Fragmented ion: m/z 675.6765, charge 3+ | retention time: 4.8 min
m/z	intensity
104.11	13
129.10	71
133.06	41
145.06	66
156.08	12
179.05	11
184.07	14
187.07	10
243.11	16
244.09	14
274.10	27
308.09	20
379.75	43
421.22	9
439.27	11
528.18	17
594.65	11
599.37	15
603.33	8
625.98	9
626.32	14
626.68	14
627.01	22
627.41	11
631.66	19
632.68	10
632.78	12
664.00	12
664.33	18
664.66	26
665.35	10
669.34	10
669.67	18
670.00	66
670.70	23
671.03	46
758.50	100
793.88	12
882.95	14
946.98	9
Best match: [Gln->pyro-Glu]-QAKKGEGAQNQAKKGEGAQN (tentative, 60%) / anything else (tentative, 40%)
Neutral mass: 2024.008 Da
Matched peaks:
133.06  y1
793.88  y16^2+
439.27  b4
882.95  b18^2+
946.98  b19^2+
243.11  y2-18
244.09  y2-17
669.67  precursor-18^3+
670.00  precursor-17^3+

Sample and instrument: The sample was taken from Mus musculus. Conditions of this sample: material: liver; strain: C57BL/KS; genotype: Lepr db/+; health: lean control; time: age 15 weeks. Data were acquired on peptides that had not been treated with a protease. Fragmentation mode: HCD.